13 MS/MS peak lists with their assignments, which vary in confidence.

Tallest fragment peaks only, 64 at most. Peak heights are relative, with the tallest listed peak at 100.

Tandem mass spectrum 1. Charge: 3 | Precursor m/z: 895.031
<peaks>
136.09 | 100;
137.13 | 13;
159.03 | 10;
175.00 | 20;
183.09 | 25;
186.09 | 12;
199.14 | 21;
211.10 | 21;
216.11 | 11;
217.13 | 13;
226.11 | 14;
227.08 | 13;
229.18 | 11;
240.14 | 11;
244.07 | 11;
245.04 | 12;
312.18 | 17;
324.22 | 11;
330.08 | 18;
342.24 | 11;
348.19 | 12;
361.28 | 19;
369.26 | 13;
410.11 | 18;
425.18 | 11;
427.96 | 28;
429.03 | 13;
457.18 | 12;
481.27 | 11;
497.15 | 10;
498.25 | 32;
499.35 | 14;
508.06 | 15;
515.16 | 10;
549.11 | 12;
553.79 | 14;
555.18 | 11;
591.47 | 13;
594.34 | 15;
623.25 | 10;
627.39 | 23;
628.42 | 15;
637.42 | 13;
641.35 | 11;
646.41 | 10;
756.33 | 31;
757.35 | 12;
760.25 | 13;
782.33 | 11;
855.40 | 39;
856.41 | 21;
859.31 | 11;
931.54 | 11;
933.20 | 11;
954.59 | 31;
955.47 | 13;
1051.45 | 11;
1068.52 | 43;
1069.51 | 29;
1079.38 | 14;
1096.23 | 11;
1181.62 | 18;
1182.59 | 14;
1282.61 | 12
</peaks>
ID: SQDS(ph)NS(ph)GPDDEPLLNVVEEHWR
Posterior probability: 95%
Elemental formula: C106H161N31O47P2 | Explained intensity: 40% | Residues whose order the peaks leave open: S1-Q2, D3-P8, D9-L13
Explained peaks: y(1) (175.00); y(2) (361.28); y(3) (498.25); y(4) (627.39); y(5) (756.33); y(6) (855.40); y(7) (954.59); y(8) (1068.52); y(9) (1181.62); y(9) 2+ (591.47); b(2) (216.11); b(8) (933.20); y(3)-NH3 (481.27); y(8)-NH3 (1051.45); b(12)-H3PO4 2+ (646.41); Imm-W (159.03); y(3) iso1 (499.35); y(5) iso1 (757.35); y(6) iso1 (856.41); y(7) iso1 (955.47); y(8) iso1 (1069.51); y(9) iso1 (1182.59)

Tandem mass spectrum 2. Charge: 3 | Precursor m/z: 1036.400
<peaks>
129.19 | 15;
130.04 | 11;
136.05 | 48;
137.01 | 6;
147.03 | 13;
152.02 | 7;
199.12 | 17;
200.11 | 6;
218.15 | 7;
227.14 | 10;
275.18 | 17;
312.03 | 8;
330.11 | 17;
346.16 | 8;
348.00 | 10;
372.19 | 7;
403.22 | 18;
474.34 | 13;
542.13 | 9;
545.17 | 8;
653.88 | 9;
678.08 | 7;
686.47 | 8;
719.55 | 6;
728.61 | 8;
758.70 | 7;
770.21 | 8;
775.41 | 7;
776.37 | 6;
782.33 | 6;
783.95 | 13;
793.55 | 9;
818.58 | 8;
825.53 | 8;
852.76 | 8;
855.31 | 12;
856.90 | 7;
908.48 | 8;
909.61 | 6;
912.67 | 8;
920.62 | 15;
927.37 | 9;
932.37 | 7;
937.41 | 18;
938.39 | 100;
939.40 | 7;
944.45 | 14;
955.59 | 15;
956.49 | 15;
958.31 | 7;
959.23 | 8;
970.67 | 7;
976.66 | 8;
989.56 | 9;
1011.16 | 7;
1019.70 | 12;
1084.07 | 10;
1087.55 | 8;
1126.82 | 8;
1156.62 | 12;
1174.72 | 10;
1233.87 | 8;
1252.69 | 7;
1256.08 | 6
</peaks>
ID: unidentified

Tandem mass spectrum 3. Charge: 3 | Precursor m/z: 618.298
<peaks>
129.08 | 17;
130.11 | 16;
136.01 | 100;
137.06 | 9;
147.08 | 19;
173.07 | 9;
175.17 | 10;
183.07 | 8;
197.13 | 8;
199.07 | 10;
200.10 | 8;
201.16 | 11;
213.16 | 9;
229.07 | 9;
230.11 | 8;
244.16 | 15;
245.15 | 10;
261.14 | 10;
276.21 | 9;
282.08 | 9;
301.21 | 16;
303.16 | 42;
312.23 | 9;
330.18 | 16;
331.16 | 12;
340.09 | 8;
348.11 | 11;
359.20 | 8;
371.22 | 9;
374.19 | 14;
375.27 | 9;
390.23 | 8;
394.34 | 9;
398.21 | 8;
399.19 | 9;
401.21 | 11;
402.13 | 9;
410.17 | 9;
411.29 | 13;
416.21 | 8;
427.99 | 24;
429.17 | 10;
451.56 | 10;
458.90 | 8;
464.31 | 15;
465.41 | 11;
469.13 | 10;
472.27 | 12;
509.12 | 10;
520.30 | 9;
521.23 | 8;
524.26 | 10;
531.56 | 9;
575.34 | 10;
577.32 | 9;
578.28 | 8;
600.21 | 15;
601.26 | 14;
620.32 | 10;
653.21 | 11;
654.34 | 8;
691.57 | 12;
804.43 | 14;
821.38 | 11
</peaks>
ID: S(ph)PDELELGQLNIYGPK
Posterior probability: 99%
Elemental formula: C79H126N19O30P | Explained intensity: 29% | Residues whose order the peaks leave open: S1-E4, L5-Q9, L10-N11
Explained peaks: y(1) (147.08); y(2) (244.16); y(3) (301.21); y(4) (464.31); y(5) (577.32); y(7) (804.43); b(4) (509.12); y(1)-H2O (129.08); b(3)-H3PO4 (282.08); b(5)-H3PO4 (524.26); Imm-Y (136.01)

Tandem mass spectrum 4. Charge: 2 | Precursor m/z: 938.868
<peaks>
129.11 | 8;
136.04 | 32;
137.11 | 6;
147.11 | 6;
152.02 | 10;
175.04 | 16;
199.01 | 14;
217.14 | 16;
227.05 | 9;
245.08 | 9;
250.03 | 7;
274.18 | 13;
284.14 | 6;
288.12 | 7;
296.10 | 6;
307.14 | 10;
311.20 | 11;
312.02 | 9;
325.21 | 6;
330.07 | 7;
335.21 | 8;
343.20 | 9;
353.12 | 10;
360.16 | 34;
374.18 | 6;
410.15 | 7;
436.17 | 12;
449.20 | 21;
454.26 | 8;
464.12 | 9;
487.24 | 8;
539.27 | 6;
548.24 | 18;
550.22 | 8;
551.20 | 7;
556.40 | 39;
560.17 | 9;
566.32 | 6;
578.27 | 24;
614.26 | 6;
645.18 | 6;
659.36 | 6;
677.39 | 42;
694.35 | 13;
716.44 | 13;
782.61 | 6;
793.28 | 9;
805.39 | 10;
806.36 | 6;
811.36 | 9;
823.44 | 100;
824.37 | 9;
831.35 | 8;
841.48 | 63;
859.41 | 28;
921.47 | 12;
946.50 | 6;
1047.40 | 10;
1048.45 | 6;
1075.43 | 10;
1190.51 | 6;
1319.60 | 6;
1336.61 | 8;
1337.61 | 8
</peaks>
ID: unknown

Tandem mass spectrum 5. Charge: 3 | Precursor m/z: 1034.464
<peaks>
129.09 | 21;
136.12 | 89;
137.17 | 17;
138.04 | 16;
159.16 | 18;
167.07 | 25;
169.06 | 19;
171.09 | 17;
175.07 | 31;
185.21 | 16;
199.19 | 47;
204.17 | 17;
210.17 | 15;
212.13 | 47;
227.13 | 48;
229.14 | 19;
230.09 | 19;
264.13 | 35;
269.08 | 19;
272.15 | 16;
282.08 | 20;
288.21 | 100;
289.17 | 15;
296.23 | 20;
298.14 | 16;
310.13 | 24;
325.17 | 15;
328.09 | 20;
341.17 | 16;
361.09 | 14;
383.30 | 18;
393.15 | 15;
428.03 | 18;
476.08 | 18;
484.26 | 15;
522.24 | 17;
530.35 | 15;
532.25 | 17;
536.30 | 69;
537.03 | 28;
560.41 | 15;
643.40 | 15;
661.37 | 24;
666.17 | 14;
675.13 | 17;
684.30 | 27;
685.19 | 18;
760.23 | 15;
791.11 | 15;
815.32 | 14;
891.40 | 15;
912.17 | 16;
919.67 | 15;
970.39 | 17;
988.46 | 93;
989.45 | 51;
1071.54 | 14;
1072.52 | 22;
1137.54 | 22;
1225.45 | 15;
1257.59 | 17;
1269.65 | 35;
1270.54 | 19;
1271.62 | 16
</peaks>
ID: unknown

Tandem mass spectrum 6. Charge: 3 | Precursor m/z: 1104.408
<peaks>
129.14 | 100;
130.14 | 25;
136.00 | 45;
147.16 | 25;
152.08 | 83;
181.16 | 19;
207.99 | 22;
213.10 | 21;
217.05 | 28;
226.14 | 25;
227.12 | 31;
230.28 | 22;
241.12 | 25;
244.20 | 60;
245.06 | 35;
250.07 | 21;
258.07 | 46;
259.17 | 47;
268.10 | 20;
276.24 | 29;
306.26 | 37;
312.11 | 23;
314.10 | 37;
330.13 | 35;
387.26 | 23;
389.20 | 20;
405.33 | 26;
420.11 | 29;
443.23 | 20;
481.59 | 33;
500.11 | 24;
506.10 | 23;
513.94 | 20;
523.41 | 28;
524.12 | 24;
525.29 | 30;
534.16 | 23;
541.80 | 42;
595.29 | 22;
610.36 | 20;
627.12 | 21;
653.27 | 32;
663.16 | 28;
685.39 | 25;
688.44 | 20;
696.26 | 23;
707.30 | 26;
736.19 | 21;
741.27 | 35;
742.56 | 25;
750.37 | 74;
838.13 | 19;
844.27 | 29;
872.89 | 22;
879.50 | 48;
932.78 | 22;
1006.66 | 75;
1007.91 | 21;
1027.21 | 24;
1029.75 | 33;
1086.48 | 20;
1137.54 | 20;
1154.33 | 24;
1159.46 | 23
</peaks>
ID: unknown

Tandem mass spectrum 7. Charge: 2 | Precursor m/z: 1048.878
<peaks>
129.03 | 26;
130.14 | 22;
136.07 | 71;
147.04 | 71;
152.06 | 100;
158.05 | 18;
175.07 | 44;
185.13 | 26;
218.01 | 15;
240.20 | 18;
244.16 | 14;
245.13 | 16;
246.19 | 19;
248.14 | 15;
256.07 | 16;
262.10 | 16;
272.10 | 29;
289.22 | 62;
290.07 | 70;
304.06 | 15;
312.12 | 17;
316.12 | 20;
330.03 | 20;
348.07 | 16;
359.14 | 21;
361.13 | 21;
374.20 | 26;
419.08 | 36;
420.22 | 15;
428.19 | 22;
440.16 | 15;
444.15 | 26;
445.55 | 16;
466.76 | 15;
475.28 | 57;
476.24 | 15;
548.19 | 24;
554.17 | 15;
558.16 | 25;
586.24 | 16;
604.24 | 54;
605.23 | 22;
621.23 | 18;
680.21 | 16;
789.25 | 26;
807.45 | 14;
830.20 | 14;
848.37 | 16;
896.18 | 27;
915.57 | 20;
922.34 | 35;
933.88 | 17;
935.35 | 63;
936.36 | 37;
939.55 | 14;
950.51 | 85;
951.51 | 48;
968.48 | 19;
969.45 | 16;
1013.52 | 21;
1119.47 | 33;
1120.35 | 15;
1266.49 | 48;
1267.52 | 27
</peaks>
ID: IAC(cam)EEEFS(ph)DSDEEGEGGR at M+1
Posterior probability: 90%
Close rivals: IAC(cam)EEEFSDS(ph)DEEGEGGR at M+1 (prob. 10%)
Too few site-determining ions to place the modification firmly.
Elemental formula: C79H119N22O41PS | Explained intensity: 32% | Residues whose order the peaks leave open: I1-A2, C3-D9, D11-E12, G14-E15
Explained peaks (top candidate): y(1) (175.07); y(3) (289.22); y(5) (475.28); y(6) (604.24); y(8) (848.37); y(9) (935.35); b(2) (185.13); y(1)-NH3 (158.05); y(3)-NH3 (272.10); y(11)-H3PO4 (1119.47); y(12)-H3PO4 (1266.49); y(6)-H2O or b(5)-NH3 (586.24); y(5) iso1 (476.24); y(6) iso1 (605.23); y(9) iso1 (936.36); y(11)-H3PO4 iso1 (1120.35); y(12)-H3PO4 iso1 (1267.52)

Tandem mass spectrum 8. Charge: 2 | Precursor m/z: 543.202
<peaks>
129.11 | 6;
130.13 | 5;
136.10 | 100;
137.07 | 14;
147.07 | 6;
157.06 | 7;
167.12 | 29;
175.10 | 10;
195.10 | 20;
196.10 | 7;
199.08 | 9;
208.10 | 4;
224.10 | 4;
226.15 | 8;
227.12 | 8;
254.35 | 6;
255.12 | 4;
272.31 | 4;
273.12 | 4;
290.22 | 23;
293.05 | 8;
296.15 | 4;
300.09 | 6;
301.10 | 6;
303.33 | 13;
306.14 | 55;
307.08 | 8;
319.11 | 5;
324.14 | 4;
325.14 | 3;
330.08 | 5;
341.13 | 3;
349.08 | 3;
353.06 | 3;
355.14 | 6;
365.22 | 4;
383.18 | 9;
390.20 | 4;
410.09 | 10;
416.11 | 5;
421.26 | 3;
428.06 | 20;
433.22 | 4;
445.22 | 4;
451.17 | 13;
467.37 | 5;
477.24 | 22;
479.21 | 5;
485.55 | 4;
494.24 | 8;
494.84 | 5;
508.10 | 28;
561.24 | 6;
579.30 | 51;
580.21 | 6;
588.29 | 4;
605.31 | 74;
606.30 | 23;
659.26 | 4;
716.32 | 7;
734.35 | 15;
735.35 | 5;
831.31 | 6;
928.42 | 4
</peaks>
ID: SS(ph)PEPSDMR
Posterior probability: 70%
Close rivals: S(ph)SPEPSDMR (prob. 30%)
Too few site-determining ions to place the modification firmly.
Explained peaks (top candidate): y(1) (175.10); y(2) (306.14); y(3) (421.26); y(4) (508.10); y(5) (605.31); y(5) 2+ (303.33); y(6) (734.35); y(7) (831.31); y(5)-NH3 (588.29); y(6)-H2O (716.32); b(4)-H3PO4 (383.18); a(3) (324.14); p-H3PO4 2+ (494.24); y(5) iso1 (606.30); y(6) iso1 (735.35)

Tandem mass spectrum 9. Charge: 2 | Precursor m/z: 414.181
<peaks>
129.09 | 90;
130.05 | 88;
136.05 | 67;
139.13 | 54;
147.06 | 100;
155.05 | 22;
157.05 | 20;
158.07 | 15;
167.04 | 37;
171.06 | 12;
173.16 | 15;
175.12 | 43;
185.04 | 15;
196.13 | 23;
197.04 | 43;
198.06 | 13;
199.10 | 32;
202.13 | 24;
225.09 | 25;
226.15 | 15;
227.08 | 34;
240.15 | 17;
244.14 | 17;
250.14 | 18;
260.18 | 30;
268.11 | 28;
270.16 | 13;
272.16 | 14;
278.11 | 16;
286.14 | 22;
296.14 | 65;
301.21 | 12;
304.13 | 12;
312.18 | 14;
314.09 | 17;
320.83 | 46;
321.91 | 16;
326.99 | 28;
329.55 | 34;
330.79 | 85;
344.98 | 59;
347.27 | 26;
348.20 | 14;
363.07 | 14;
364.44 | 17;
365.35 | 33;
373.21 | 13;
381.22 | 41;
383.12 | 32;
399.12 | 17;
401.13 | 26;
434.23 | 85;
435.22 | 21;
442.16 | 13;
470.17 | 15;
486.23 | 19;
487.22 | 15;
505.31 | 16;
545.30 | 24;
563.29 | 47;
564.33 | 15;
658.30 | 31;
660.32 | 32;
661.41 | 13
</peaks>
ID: S(ph)PESSIK
Posterior probability: 90%
Elemental formula: C31H55N8O16P | Explained intensity: 39% | Residues whose order the peaks leave open: none
Explained peaks: y(1) (147.06); y(2) (260.18); y(3) (347.27); y(4) (434.23); y(5) (563.29); y(6) (660.32); y(6) 2+ (330.79); y(1)-H2O (129.09); y(5)-H2O (545.30); b(2)-H3PO4 (167.04); b(3)-H3PO4 (296.14); b(4)-H3PO4 (383.12); b(5)-H3PO4 (470.17); p-H3PO4 2+ (365.35); y(4) iso1 (435.22); y(5) iso1 (564.33); y(6) iso1 (661.41)

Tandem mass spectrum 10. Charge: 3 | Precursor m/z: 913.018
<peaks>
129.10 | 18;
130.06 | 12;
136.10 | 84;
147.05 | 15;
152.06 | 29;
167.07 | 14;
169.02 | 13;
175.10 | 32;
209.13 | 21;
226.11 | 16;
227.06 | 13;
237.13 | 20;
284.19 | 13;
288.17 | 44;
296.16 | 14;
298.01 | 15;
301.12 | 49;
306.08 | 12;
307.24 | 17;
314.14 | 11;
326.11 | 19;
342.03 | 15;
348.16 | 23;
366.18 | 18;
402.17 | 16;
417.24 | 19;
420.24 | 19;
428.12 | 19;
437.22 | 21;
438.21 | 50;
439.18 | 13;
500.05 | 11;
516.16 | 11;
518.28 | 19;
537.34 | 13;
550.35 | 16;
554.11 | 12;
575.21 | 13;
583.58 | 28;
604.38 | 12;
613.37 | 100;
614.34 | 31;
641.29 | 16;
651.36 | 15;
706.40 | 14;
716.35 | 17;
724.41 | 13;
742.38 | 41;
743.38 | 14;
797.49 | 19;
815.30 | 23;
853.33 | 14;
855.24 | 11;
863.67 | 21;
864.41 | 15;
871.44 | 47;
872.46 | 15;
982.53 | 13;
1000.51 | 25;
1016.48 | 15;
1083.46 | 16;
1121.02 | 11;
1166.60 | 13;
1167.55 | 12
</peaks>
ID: YHHVNSYDEDDT(ph)T(ph)EEEPVEIR
Posterior probability: 40%
Close rivals: YHHVNS(ph)YDEDDTT(ph)EEEPVEIR (prob. 35%); YHHVNS(ph)YDEDDT(ph)TEEEPVEIR (prob. 15%)
Too few site-determining ions to place the modification firmly.
Explained peaks (top candidate): y(1) (175.10); y(2) (288.17); y(3) (417.24); y(3) 2+ (209.13); y(5) (613.37); y(5) 2+ (307.24); y(6) (742.38); y(7) (871.44); y(8) (1000.51); b(2) (301.12); b(3) (438.21); b(4) (537.34); b(5) (651.36); b(5) 2+ (326.11); b(8) (1016.48); y(6)-H2O (724.41); y(9)-H3PO4 (1083.46); Imm-Y (136.10); b(3) iso1 (439.18); y(5) iso1 (614.34); y(6) iso1 (743.38); y(7) iso1 (872.46)

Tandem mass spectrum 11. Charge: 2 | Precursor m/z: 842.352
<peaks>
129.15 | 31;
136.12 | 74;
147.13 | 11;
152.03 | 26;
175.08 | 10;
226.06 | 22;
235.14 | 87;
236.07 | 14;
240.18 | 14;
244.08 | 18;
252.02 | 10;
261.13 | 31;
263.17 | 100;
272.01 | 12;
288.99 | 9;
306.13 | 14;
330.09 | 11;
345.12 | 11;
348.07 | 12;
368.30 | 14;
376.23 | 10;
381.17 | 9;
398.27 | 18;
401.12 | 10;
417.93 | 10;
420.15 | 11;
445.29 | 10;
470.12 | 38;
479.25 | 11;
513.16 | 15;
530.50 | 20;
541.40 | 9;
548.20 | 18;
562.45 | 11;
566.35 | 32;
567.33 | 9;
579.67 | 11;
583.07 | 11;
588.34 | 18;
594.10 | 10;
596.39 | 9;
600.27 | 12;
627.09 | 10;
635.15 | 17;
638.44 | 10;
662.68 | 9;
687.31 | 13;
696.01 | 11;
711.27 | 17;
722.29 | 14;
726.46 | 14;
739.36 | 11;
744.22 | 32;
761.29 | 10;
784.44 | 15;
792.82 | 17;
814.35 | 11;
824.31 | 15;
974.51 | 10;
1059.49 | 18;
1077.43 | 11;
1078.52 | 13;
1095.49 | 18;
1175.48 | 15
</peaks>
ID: VYISS(ph)PHSS(ph)PAHNK
Posterior probability: 75%
Close rivals: VYIS(ph)SPHSS(ph)PAHNK (prob. 10%); VYISS(ph)PHS(ph)SPAHNK (prob. 5%); VYISSPHS(ph)S(ph)PAHNK (prob. 5%)
Too few site-determining ions to place the modification firmly.
Explained peaks (top candidate): y(1) (147.13); y(2) (261.13); y(3) (398.27); y(5) (566.35); y(12) 2+ (711.27); y(13) 2+ (792.82); b(2) (263.17); b(3) (376.23); y(1)-H2O (129.15); y(2)-NH3 (244.08); y(3)-NH3 (381.17); y(7)-H3PO4 (722.29); y(10)-H3PO4 2+ (562.45); y(13)-H3PO4 2+ (744.22); b(4)-H2O (445.29); a(2) (235.14); Imm-Y (136.12); y(5) iso1 (567.33)

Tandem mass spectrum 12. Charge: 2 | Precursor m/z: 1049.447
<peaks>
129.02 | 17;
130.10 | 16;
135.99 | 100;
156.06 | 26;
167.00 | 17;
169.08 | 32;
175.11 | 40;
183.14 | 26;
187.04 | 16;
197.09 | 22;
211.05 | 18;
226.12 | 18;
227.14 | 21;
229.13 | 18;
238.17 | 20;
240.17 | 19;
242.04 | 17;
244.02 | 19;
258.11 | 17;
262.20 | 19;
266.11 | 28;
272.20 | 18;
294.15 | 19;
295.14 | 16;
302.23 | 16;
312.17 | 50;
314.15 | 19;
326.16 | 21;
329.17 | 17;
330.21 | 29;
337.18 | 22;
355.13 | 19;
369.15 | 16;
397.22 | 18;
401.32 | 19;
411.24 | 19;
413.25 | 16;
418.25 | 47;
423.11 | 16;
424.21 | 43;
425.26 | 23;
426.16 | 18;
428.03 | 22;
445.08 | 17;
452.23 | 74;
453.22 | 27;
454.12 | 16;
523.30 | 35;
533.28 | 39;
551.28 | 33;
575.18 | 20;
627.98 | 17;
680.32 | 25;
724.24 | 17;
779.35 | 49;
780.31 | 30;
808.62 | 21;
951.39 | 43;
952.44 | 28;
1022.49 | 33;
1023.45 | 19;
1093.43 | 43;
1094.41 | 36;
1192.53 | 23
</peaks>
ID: (ac)-SGVS(ph)PVEQVAAGDMDDTAAR
Posterior probability: 95%
Elemental formula: C81H133N24O37PS | Explained intensity: 41% | Residues whose order the peaks leave open: V3-Q8, G12-D13, M14-D15, T17-A19
Explained peaks: y(1) (175.11); y(4) (418.25); y(5) (533.28); y(7) (779.35); y(9) (951.39); y(10) (1022.49); y(11) (1093.43); y(12) (1192.53); b(1) (130.10); b(2) (187.04); y(2)-NH3 (229.13); b(2)-H2O (169.08); b(4)-H3PO4 (355.13); b(5)-H3PO4 (452.23); b(6)-H3PO4 (551.28); b(7)-H3PO4 (680.32); a(3) (258.11); y(7) iso1 (780.31); y(9) iso1 (952.44); y(10) iso1 (1023.45); y(11) iso1 (1094.41)

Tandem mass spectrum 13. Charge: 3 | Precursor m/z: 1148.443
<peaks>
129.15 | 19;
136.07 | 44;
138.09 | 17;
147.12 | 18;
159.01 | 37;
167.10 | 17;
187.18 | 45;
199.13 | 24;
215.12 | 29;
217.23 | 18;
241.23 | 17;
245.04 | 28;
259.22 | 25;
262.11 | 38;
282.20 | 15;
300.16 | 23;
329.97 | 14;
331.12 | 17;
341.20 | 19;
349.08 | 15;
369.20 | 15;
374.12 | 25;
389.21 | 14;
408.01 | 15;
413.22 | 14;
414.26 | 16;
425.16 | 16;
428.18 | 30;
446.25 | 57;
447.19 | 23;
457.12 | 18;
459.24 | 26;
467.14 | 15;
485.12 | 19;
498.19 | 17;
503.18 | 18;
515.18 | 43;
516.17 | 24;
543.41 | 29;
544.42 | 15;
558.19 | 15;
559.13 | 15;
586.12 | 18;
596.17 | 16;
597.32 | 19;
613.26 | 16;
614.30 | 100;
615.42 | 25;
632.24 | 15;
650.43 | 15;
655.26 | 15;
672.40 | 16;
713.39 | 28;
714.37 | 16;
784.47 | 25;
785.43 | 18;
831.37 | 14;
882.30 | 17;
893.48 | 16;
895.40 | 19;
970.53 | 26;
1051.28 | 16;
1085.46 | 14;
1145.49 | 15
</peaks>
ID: unassigned

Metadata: The sample under study is from Mus musculus. The instrument was Orbitrap Fusion Lumos. Fragment masses are of low resolution, good to about 0.5 m/z.